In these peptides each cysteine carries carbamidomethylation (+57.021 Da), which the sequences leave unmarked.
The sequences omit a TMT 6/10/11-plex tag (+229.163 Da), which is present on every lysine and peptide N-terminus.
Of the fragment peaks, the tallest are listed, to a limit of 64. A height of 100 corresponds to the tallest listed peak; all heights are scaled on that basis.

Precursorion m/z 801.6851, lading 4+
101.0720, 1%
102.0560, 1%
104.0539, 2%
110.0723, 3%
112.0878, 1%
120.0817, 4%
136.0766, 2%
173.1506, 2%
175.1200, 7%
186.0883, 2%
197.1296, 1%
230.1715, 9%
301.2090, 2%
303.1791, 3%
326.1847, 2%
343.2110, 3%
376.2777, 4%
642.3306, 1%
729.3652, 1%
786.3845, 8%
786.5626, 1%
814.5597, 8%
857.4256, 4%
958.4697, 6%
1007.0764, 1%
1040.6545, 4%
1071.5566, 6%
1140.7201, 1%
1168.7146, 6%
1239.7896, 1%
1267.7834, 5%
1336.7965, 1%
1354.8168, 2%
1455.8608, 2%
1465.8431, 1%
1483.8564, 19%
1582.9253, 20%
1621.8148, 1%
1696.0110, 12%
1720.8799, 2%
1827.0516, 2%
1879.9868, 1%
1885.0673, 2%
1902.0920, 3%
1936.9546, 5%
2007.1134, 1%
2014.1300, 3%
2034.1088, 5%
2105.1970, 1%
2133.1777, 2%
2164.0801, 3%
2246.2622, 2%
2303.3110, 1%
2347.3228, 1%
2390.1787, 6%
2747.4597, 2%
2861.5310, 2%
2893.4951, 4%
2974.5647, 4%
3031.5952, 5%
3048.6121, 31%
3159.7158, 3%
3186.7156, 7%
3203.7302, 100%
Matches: unassigned
Measured neutral mass: 3202.711 Da

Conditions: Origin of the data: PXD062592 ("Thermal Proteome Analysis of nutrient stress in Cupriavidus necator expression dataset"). The sample was sourced from Cupriavidus necator H16. Cells lysed in urea or heated over a 30–100 °C gradient then lysed; tryptic digestion, TMT-10plex labelling for thermal profiling; nano-LC C18, 300 min gradient; Q Exactive positive mode, top-12 DDA HCD; MaxQuant search. Experimental condition: strain: H16; material: cells. Peptides were generated by digestion with trypsin. The spectra were recorded on Q Exactive. Multiply charged fragments may be listed at their singly charged m/z, since the data were charge-deconvoluted.